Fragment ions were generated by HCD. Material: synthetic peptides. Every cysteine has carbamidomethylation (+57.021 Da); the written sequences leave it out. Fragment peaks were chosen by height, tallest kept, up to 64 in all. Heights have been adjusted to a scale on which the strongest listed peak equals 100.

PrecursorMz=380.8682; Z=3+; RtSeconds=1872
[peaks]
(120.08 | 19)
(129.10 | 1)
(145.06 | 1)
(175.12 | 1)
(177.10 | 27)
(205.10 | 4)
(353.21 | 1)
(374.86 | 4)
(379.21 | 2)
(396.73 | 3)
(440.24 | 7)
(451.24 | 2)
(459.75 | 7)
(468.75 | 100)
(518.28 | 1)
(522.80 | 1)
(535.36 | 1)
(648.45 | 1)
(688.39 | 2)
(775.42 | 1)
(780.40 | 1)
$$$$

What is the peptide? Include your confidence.
1. GFGSSGLRFGR | secure, 99%

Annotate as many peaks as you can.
{"120.08": "immonium F", "145.06": "int. GS", "175.12": "y1", "177.10": "a2", "205.10": "b2", "353.21": "y6^2", "374.86": "precursor-18^3", "379.21": "y3", "396.73": "y7^2", "440.24": "y8^2", "459.75": "y9-18^2", "468.75": "y9^2", "518.28": "y4-17", "688.39": "y6-17", "775.42": "y7-17"}

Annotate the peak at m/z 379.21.
The identity of the m/z 379.21 peak is y3: the last 3 residues (FGR), charge 1+.

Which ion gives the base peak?
Ion y9^2 is the peak at m/z 468.75: the last 9 residues (GSSGLRFGR), charge 2+.

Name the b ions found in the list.
b2.

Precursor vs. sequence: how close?
theoretical_mz=380.8685; error=-0.7 ppm.